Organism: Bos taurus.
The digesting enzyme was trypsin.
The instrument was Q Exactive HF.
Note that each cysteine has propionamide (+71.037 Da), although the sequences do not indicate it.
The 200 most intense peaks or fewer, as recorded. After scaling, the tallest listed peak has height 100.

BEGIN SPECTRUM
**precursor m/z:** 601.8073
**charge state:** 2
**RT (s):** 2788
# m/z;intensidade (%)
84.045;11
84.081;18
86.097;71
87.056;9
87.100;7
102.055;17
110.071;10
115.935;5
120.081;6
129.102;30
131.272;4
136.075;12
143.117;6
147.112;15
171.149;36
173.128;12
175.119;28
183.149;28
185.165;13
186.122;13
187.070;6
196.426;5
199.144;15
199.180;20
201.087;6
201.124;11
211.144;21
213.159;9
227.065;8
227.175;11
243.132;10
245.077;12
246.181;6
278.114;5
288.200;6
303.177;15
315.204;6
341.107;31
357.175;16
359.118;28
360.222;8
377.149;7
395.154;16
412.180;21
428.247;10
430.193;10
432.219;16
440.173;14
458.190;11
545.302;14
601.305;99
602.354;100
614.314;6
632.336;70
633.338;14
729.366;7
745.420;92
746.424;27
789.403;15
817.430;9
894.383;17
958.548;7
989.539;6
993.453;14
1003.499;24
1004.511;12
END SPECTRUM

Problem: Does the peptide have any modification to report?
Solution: Modified: yes (deamidation on N2).

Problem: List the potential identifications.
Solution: EN[+0.9840]NVLSLEQR, firm, 98%

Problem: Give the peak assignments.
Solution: 84.045: immonium E-H2O | 86.097: immonium L/I | 87.056: immonium N | 87.100: immonium L/I isotope | 102.055: a1 | 173.128: int LS-CO | 175.119: y1 | 185.165: int VL-CO | 201.124: int LS | 213.159: int VL | 227.065: b2-H2O | 243.132: int LE | 245.077: b2 | 303.177: y2 | 341.107: b3-H2O | 359.118: b3 | 430.193: a4 | 432.219: y3 | 440.173: b4-H2O | 458.190: b4 | 545.302: y4 | 632.336: y5 | 633.338: y5 isotope | 745.420: y6 | 746.424: y6 isotope